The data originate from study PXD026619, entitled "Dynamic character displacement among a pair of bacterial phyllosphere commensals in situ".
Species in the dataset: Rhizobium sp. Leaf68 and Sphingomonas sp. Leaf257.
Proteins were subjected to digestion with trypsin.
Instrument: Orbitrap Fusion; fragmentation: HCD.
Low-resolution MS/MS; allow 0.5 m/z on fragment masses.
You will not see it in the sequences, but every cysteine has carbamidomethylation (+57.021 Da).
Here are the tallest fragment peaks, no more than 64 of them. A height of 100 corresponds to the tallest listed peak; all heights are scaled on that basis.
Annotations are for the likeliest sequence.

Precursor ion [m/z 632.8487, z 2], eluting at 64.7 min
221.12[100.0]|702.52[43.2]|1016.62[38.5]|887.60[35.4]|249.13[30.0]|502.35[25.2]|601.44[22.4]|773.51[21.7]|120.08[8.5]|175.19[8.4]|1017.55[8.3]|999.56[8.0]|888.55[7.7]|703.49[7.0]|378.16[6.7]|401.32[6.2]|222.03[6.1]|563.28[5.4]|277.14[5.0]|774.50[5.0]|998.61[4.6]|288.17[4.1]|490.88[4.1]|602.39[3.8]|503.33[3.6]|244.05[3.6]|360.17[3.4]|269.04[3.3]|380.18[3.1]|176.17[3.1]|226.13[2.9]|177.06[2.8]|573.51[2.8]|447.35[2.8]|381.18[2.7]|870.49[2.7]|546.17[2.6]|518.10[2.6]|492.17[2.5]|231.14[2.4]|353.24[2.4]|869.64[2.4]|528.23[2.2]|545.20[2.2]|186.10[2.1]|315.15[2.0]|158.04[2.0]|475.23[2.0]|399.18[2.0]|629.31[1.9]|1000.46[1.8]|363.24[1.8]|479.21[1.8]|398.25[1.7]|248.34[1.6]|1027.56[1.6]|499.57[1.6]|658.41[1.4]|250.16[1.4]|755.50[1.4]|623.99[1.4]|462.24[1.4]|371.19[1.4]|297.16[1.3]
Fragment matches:
mz,ion
175.19,y1 +R
288.17,y2 +I
401.32,y3 +L
502.35,y4 +T
601.44,y5 +V
702.52,y6 +T
773.51,y7 +A
887.60,y8 +N
1016.62,y9 +E
249.13,b2 +TF
378.16,b3 +E
492.17,b4 +N
563.28,b5 +A
869.64,y8-H2O
870.49,y8-NH3
998.61,y9-H2O
999.56,y9-NH3
231.14,b2-H2O
360.17,b3-H2O
475.23,b4-NH3
545.20,b5-H2O
546.17,b5-NH3
221.12,a2
120.08,imm F
503.33,y4 iso1
602.39,y5 iso1
703.49,y6 iso1
774.50,y7 iso1
888.55,y8 iso1
1000.46,y9-NH3 iso1
1017.55,y9 iso1
ID: TFENATVTLIR
ID confidence: 99%
Explained intensity: 84% | Observed mass: 1263.683 Da | Order taken from the database: T1-F2